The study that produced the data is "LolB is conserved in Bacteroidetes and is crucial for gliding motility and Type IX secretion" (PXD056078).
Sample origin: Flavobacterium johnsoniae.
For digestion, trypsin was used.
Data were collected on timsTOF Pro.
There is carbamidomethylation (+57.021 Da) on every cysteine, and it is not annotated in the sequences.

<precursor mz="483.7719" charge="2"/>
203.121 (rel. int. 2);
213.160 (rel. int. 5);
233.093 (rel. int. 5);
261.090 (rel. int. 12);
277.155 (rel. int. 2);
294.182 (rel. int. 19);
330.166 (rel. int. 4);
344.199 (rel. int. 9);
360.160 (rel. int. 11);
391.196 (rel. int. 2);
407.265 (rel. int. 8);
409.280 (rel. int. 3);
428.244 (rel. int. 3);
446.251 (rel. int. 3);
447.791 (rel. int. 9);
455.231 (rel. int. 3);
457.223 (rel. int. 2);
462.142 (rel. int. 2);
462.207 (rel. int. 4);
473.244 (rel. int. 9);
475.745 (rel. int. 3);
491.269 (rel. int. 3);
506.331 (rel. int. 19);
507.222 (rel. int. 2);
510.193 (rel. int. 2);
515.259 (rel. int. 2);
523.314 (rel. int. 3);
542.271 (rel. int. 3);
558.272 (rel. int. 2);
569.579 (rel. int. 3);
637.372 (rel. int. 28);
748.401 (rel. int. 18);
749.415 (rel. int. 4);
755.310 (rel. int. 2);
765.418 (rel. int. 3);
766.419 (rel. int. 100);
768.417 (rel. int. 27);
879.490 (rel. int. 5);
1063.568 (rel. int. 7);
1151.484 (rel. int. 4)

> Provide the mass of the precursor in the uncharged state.
From (m/z − 1.00728) × 2 we get 965.529 Da.

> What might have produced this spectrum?
SIEMVLFK (prob. 99%)

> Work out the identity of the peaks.
213.16 [int(VL)]; 233.09 [int(EM-CO)]; 261.09 [int(EM)]; 277.16 [y2-NH3]; 294.18 [y2]; 330.17 [b3]; 344.20 [int(MVL)]; 360.16 [int(EMV)]; 407.27 [y3]; 473.24 [int(IEMV)]; 491.27 [int(MVLF)]; 506.33 [y4]; 542.27 [b5-H2O]; 637.37 [y5]; 748.40 [y6-H2O]; 766.42 [y6]; 879.49 [y7]

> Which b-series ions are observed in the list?
b3.

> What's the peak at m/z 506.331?
Peak m/z 506.331 -> y4: the last 4 residues (VLFK), charge 1+.

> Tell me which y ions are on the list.
y2, y3, y4, y5, y6 and y7.

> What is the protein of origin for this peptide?
Glyceraldehyde-3-phosphate dehydrogenase (SAMN05444388_102659, A0A1M5JR67), residues 36 to 43 (shared; other genes: 1).